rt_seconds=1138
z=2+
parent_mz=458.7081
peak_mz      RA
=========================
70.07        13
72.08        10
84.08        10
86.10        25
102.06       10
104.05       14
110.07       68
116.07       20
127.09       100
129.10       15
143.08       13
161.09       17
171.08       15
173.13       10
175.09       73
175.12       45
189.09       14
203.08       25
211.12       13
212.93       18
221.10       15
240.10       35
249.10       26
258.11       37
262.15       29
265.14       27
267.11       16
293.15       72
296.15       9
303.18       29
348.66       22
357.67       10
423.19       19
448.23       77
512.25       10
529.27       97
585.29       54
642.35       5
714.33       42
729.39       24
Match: AMEHWSR (confident)
Mods: none
Calculated monoisotopic mass: 915.4021 Da
Precursor error: -0.5 ppm
Share of listed intensity explained: 51%
Cleavages seen: 6 of 6
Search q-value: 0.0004
Observed mass: 915.402 Da
Fragment ions: 102.06: imm. E | 104.05: imm. M | 110.07: imm. H | 175.09: a_2 | 175.12: y_1 | 203.08: b_2 | 249.10: EH-18 internal | 262.15: y_2 | 267.11: EH internal | 293.15: y_4^2 | 348.66: y_5-18^2 | 357.67: y_5^2 | 423.19: y_6^2 | 448.23: y_3 | 585.29: y_4 | 714.33: y_5

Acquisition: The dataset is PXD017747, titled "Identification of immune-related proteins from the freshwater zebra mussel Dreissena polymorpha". The sample is from Dreissena polymorpha. The sample was digested using trypsin. Recorded on Q Exactive HF.